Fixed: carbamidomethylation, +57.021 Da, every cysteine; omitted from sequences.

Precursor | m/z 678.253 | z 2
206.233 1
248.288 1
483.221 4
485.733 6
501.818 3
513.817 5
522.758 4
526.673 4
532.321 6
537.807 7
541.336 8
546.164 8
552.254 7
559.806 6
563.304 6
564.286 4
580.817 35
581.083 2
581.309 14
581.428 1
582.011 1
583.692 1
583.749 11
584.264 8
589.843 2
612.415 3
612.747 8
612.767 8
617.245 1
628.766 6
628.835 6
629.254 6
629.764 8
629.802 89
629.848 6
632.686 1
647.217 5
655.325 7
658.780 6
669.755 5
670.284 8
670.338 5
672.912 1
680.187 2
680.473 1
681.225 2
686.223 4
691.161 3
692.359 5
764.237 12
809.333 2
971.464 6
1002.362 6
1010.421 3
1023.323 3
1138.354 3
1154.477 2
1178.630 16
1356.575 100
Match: GCSEDHS[Phospho]GLDAK [0.90]
Modifications: phosphorylation on S7; Bond coverage: 3 of 11; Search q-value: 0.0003; Organism: Homo sapiens
Labelled peaks: 629.254 p-H3PO4 2+; 670.284 y6; 686.223 b6; 1023.323 b9; 1138.354 b10

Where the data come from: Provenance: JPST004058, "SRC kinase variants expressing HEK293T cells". Source organism: Homo sapiens. Experimental condition: strain: HEK293T; material: cell lysate; extract: TiO2 phosphopeptide enrichment. Proteolysis was carried out with trypsin.